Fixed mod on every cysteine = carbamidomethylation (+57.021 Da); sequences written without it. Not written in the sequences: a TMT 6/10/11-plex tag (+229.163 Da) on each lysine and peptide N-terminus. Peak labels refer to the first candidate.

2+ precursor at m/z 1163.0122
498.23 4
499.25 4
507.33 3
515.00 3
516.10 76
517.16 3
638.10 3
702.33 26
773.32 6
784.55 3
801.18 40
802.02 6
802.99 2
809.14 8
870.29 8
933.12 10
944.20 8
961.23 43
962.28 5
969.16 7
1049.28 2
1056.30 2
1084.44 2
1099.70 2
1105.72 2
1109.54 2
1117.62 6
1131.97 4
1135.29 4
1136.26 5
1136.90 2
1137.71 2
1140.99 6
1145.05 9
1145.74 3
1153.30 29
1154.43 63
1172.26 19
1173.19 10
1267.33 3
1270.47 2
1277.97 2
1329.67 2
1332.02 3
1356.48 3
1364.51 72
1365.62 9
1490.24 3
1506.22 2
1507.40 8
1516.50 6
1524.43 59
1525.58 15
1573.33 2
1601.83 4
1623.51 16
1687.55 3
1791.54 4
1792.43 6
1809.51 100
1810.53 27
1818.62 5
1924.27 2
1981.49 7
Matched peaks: 638.10 y5, 809.14 y7, 969.16 y8, 1056.30 y9, 1153.30 y10, 1267.33 y11, 1364.51 y12, 1524.43 y13, 1623.51 y14, 1809.51 y15, 1981.49 y17, 516.10 b3, 702.33 b4, 801.18 b5, 961.23 b6, 1172.26 b8, 1356.48 b10, 1516.50 b11, 1573.33 b12, 1687.55 b13, 1818.62 b14, 1135.29 y10-H2O, 1136.26 y10-NH3, 1507.40 y13-NH3, 1791.54 y15-H2O, 944.20 b6-NH3, 773.32 a5, 933.12 a6, 517.16 b3 isotope, 802.02 b5 isotope, 962.28 b6 isotope, 1173.19 b8 isotope, 1365.62 y12 isotope, 1525.58 y13 isotope, 1810.53 y15 isotope
Putative peptide: NGDWVCPNPSCGNMNFAR
ID confidence: confident
Modified residues: only the fixed ones | Chemical formula: C94[13C]4H146N29[15N]O30S3 | Theoretical neutral mass: 2324.0088 Da | Mass error: +0.5 ppm | Protein match: TAF15 RNA polymerase II, TATA box binding protein (TBP)-associated factor (Taf15, Q8BQ46) | Residues: 353-370 | Species: Mus musculus | Measured neutral mass: 2324.010 Da | Order not shown by the fragments: G2-D3, N15-R18

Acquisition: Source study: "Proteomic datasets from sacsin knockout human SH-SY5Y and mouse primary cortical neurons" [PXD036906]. The sample under study is from Mus musculus. Cleavage enzyme: trypsin. The technique used to fragment the peptides was CID. Fragment masses are of low resolution, good to about 0.5 m/z.